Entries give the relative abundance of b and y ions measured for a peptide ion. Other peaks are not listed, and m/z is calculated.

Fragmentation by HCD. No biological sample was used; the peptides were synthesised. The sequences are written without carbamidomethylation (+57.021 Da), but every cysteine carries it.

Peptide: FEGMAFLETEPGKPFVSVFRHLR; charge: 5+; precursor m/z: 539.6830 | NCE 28
175.119, 0.024 y(1)
277.118, 0.068 b(2)
334.140, 0.067 b(3)
419.912, 0.025 y(10)^3
457.770, 0.039 y(7)^2
462.610, 0.012 y(11)^3
465.180, 0.023 b(4)
481.617, 0.022 y(12)^3
507.304, 0.020 y(8)^2
513.968, 1.000 y(13)^3
536.217, 0.149 b(5)
556.983, 0.054 y(14)^3
590.665, 0.307 y(15)^3
629.364, 0.482 y(10)^2
633.679, 0.606 y(16)^3
671.374, 0.247 y(17)^3
683.286, 0.199 b(6)
693.412, 0.034 y(11)^2
720.397, 0.042 y(18)^3
721.923, 0.078 y(12)^2
744.076, 0.019 y(19)^3
770.449, 0.456 y(13)^2
796.370, 0.049 b(7)
834.970, 0.037 y(14)^2
885.494, 0.026 y(15)^2
925.412, 0.015 b(8)

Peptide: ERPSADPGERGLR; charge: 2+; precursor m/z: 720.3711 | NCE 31
175.119, 0.026 y(1)
286.151, 0.097 b(2)
345.224, 0.038 y(3)
392.725, 0.065 y(7)^2
501.326, 0.035 y(4)
541.273, 0.011 b(5)
577.799, 0.025 y(11)^2
633.315, 0.044 b(12)^2
655.850, 0.126 y(12)^2
656.300, 1.000 b(6)
784.442, 0.778 y(7)
939.417, 0.028 b(9)
1095.518, 0.009 b(10)
1154.591, 0.060 y(11)
1265.623, 0.012 b(12)

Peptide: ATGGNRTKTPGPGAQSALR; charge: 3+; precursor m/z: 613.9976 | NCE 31
173.092, 0.097 b(2)
175.119, 0.075 y(1)
287.135, 0.004 b(4)
287.669, 0.003 y(5)^2
288.203, 0.008 y(2)
359.240, 0.015 y(3)
393.714, 0.025 b(8)^2
400.225, 0.587 y(8)^2
428.735, 0.117 y(9)^2
444.238, 0.325 b(9)^2
446.272, 0.082 y(4)
477.262, 1.000 y(10)^2
492.765, 0.051 b(10)^2
521.275, 0.061 b(11)^2
527.786, 0.131 y(11)^2
569.802, 0.019 b(12)^2
574.331, 0.106 y(5)
591.833, 0.006 y(12)^2
598.313, 0.020 b(13)^2
633.831, 0.029 b(14)^2
642.357, 0.011 y(13)^2
645.368, 0.075 y(6)
658.327, 0.023 b(7)
697.860, 0.018 b(15)^2
702.389, 0.130 y(7)
741.376, 0.011 b(16)^2
776.895, 0.021 b(17)^2
786.422, 0.163 b(8)
799.442, 0.224 y(8)
805.940, 0.022 y(16)^2
833.437, 0.020 b(18)^2
834.450, 0.281 y(17)^2
856.464, 0.206 y(9)
884.974, 0.034 y(18)^2
887.469, 0.264 b(9)
953.516, 0.249 y(10)
1041.544, 0.062 b(11)
1054.564, 0.025 y(11)

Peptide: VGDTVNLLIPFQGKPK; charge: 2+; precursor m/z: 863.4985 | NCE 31
147.113, 0.046 y(1)
157.097, 0.029 b(2)
244.166, 0.174 y(2)
272.124, 0.104 b(3)
372.261, 0.026 y(3)
429.282, 0.080 y(4)
472.240, 0.056 b(5)
557.341, 0.061 y(5)
586.283, 0.044 b(6)
699.367, 0.111 b(7)
704.409, 0.033 y(6)
785.454, 0.030 y(14)^2
801.462, 1.000 y(7)
812.451, 0.084 b(8)
914.546, 0.340 y(8)
925.535, 0.034 b(9)
1027.630, 0.306 y(9)
1140.714, 0.115 y(10)
1254.757, 0.234 y(11)
1353.825, 0.033 y(12)

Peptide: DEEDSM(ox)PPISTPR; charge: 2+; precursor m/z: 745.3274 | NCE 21
245.077, 0.062 b(2)
272.172, 0.125 y(2)
373.219, 0.110 y(3)
374.119, 0.055 b(3)
384.224, 0.024 y(7)^2
457.742, 0.012 y(8)^2
460.251, 0.141 y(4)
489.146, 0.069 b(4)
501.258, 0.011 y(9)^2
558.771, 0.010 y(10)^2
573.336, 0.005 y(5)
576.178, 0.070 b(5)
623.293, 0.068 y(11)^2
670.388, 0.051 y(6)
723.214, 0.333 b(6)
767.441, 1.000 y(7)
820.267, 0.015 b(7)
914.476, 0.085 y(8)
1001.508, 0.073 y(9)
1030.403, 0.081 b(9)
1116.535, 0.074 y(10)
1117.435, 0.044 b(10)
1218.483, 0.036 b(11)
1245.578, 0.021 y(11)

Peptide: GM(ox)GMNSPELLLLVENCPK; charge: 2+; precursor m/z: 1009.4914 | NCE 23
147.113, 0.047 y(1)
205.064, 0.028 b(2)
244.166, 0.146 y(2)
262.086, 0.080 b(3)
393.126, 0.180 b(4)
404.196, 0.094 y(3)
507.169, 0.225 b(5)
518.239, 0.158 y(4)
594.201, 0.490 b(6)
647.282, 0.640 y(5)
712.895, 0.095 y(12)^2
746.350, 0.500 y(6)
820.296, 0.048 b(8)
859.434, 0.580 y(7)
907.463, 0.297 y(16)^2
933.380, 0.180 b(9)
972.518, 0.550 y(8)
980.981, 0.040 y(17)^2
1046.464, 0.281 b(10)
1085.602, 0.363 y(9)
1159.549, 0.250 b(11)
1198.686, 0.147 y(10)
1272.633, 0.206 b(12)
1371.701, 0.204 b(13)
1424.782, 1.000 y(12)
1511.814, 0.321 y(13)
1625.857, 0.160 y(14)